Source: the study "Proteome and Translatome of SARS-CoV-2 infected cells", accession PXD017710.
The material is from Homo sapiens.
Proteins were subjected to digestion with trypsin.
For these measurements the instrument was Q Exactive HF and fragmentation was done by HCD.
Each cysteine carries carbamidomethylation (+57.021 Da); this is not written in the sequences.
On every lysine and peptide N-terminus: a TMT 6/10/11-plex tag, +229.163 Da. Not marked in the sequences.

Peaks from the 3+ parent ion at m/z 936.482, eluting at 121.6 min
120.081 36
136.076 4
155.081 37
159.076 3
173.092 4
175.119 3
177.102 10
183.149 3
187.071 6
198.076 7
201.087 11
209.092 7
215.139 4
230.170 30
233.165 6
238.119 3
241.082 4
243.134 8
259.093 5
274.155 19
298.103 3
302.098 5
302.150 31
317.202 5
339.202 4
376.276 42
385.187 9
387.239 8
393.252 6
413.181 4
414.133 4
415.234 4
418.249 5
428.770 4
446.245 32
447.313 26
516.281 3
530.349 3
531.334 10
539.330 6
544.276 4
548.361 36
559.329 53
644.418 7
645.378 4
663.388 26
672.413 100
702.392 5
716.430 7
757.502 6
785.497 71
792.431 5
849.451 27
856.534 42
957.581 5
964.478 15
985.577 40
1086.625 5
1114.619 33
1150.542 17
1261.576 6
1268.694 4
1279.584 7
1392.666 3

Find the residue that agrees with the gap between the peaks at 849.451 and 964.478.
Taking the difference yields 115.027, in agreement with aspartate (D), residue mass 115.027.

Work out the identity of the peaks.
376.276 y1 | 447.313 y2 | 548.361 y3 | 663.388 y4 | 792.431 y5 | 849.451 y6 | 964.478 y7 | 1150.542 y9 | 1279.584 y10 | 1392.666 y11 | 317.202 b1 | 446.245 b2 | 559.329 b3 | 672.413 b4 | 785.497 b5 | 856.534 b6 | 985.577 b7 | 1114.619 b8 | 1268.694 b10 | 530.349 y3-H2O | 645.378 y4-H2O | 1261.576 y10-H2O | 418.249 a2 | 531.334 a3 | 644.418 a4 | 757.502 a5 | 957.581 a7 | 1086.625 a8 | 155.081 int PG | 159.076 int EG-CO | 173.092 int TA | 187.071 int EG | 201.087 int AE | 215.139 int EL-CO | 241.082 int EE-H2O | 243.134 int EL | 259.093 int EE | 302.098 int GED | 302.150 int PGF | 415.234 int PGFL | 544.276 int PGFLE | 120.081 Imm-F | 230.170 intact tag

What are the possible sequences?
SELLLAEEPGFLEGEDGEDTAK
Confidence: very high

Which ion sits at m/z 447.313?
That's y2 at m/z 447.313, in other words the last 2 residues (AK), charge 1+.

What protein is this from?
WD repeat-containing protein 46 (WDR46, O15213), residues 149 to 170.

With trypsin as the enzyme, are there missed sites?
Missed sites: 0.